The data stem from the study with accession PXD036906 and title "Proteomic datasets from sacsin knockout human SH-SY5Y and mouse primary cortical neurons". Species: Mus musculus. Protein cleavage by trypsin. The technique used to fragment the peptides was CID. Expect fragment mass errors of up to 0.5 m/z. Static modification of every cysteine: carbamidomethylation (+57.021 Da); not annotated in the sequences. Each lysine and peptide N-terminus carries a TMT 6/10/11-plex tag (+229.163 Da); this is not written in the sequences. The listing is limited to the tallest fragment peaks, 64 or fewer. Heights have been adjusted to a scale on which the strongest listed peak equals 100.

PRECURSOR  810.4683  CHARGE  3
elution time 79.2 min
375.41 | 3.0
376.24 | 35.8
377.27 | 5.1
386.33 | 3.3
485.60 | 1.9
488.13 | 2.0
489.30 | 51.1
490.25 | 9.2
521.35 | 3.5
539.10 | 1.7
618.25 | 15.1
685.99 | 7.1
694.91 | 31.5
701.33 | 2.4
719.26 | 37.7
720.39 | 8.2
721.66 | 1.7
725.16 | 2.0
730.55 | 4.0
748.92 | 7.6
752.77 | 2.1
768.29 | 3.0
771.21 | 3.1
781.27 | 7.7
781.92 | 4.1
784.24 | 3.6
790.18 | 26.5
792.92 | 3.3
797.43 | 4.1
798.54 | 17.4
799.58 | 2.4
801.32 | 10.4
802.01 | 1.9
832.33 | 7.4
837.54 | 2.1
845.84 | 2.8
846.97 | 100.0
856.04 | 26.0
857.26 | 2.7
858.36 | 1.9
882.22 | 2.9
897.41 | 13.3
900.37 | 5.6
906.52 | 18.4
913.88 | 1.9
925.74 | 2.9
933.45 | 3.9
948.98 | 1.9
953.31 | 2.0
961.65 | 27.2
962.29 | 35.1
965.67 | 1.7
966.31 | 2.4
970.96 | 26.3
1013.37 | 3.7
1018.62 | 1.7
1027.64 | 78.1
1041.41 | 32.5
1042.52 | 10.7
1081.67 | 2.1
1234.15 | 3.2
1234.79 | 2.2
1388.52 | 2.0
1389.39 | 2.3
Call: IITNGELAPQETTITEIK
Certainty: high
Lower-ranked matches: none
Modified residues: only the fixed ones; Calculated monoisotopic mass: 2428.3831 Da; Error: +0.0 ppm; Protein match: Adenylate kinase isoenzyme 5 (Ak5, Q920P5); Residues: 186-203; Taxon: Mus musculus; Order not fixed by the main ion series: I1-L7, P9-T12
Ions assigned: 846.97 = b14-H2O 2+ | 1027.64 = b17 2+ | 489.30 = y2 | 719.26 = y4 | 376.24 = y1 | 962.29 = b16-H2O 2+ | 1041.41 = b8 | 694.91 = y10 2+ | 790.18 = b13-H2O 2+ | 970.96 = b16 2+ | 856.04 = b14 2+ | 906.52 = b15 2+ | 618.25 = y3 | 897.41 = b15-H2O 2+ | 1042.52 = b8 M+1 | 490.25 = y2 M+1 | 720.39 = y4 M+1 | 748.92 = b12 2+ | 832.33 = y5 | 377.27 = y1 M+1 | 730.55 = y11 2+ | 933.45 = y6 | 701.33 = y4-H2O | 1388.52 = y10